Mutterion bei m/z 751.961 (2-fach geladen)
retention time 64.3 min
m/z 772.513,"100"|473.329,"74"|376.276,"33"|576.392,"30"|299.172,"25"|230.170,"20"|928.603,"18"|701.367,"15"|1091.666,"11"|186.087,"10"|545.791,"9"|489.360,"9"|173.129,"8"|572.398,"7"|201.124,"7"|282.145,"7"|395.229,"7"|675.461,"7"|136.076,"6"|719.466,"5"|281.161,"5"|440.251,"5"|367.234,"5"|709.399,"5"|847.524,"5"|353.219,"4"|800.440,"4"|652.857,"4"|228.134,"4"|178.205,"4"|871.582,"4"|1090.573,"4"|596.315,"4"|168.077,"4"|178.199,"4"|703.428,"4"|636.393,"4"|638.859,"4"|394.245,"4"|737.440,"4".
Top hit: QGLLYGVPVSLK[+229.1629] - 99%
Calculated mass: 1501.9071 Da; Taxon: Mus musculus
Assignments: 136.076 [imm Y] | 168.077 [b2-H2O] | 173.129 [int(SL-CO)] | 186.087 [b2] | 201.124 [int(SL)] | 230.170 [intact tag] | 281.161 [b3-H2O] | 282.145 [b3-NH3] | 299.172 [b3] | 353.219 [int(GVPV)] | 376.276 [y1] | 394.245 [b4-H2O] | 395.229 [b4-NH3] | 489.360 [y2] | 576.392 [y3] | 675.461 [y4] | 772.513 [y5] | 871.582 [y6] | 928.603 [y7] | 1091.666 [y8]

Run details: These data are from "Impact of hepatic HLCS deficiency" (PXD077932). Species: Mus musculus. Recorded for this sample: run type: fraction series; material: liver; genotype: Hlcs floxed; time: 24 h fasted; tmt mix: eGFP-injected control and iCre-injected Hlcs liver knockout; fraction: 8. Protease for the digest: trypsin. Instrument = Orbitrap Fusion Lumos; fragmentation = HCD.